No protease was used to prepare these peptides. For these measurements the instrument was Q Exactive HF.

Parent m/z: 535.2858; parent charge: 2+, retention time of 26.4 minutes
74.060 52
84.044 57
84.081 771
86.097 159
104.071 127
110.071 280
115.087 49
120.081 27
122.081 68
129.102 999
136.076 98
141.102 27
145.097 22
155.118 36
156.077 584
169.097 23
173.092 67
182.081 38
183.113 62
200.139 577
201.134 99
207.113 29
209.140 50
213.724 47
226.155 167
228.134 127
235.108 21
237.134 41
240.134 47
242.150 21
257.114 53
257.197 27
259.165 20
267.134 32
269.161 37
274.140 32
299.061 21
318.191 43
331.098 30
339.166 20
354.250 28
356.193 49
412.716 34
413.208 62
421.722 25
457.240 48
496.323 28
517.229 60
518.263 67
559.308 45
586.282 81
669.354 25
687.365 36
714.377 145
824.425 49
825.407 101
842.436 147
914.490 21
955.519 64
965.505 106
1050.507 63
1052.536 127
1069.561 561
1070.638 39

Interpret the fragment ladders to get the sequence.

At charge 2+, a precursor m/z of 535.2858 gives a neutral mass of 1068.557 Da.

y-ion series, C-terminus onward, starting at 19.018 (water plus a proton):
y1 156.077: +137.059 = H
y2 269.161: +113.084 = L/I
y4 457.240: +188.079 = a gap that may be G + M, or S + T (this step gives no order)
y5 586.282: +129.042 = E
y6 714.377: +128.095 = K
y7 842.436: +128.059 = Q
y8 955.519: +113.083 = L/I
What remains between the final y ion and the whole peptide (MH+)? 114.05 = N

b series, N-terminal end first, starting from the mass of a proton (1.007):
b2 228.134: +227.127 = a gap that may be A + R, or L/I + N, or Q + V (this step gives no order)
b3 356.193: +128.059 = Q
b? 914.490: +558.297 = a gap that this step does not resolve
MH+ less water exceeds the last b ion by 137.06, corresponding to H

What the steps support is NLQKE<gap 188.079>LH; they leave the rest open. Any L could be I.

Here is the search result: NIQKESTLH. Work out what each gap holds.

188.079 Da is ST, whose residues add up to 188.080.
Peptide mass: 1068.556 Da (calculated).

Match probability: 99%
Ions assigned:
74.060	imm T
84.044	imm E-18
84.081	imm K-17
86.097	imm L/I
110.071	imm H
156.077	y1
200.139	a2
228.134	b2
269.161	y2
339.166	b3-17
356.193	b3
412.716	y7-18^2
413.208	y7-17^2
421.722	y7^2
457.240	y4
586.282	y5
714.377	y6
824.425	y7-18
825.407	y7-17
842.436	y7
914.490	b8
955.519	y8
1069.561	p